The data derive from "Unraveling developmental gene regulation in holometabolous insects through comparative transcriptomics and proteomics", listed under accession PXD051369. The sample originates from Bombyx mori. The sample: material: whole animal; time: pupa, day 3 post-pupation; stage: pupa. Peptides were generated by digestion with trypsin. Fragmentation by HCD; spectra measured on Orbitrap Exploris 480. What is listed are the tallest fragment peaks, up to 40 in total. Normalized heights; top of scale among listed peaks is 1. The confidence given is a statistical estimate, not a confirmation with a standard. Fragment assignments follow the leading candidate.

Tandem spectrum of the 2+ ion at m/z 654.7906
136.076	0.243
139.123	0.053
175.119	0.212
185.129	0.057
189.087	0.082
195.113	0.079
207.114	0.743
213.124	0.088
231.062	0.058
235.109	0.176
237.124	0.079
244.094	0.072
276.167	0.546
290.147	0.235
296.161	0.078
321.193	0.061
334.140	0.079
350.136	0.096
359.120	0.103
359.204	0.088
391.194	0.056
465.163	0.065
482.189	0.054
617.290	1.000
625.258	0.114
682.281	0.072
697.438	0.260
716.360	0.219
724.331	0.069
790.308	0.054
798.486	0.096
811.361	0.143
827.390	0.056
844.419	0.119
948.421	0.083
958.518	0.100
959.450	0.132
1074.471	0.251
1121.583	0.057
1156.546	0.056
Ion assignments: 175.119 y(1) +R; 276.167 y(2) +T; 391.194 y(3) +D; 617.290 y(5) +PE; 716.360 y(6) +V; 844.419 y(7) +Q; 959.450 y(8) +D; 1074.471 y(9) +D; 235.109 b(2) +SF; 350.136 b(3) +D; 465.163 b(4) +D; 827.390 y(7)-NH3; 207.114 a(2); 231.062 internal-DD; 244.094 internal-DQ; 359.120 internal-DDQ
Matches:
* SFDDQVPEDTR: 99%
Molecular formula: C54H81N15O23
Backbone bonds with an ion: 8 of 10
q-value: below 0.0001
Protein match: NADH dehydrogenase [ubiquinone] 1 alpha subcomplex subunit 10, mitochondrial (101745480, A0A8R2ALS2)
Residues: 124-134
Precursor neutral mass: 1307.567 Da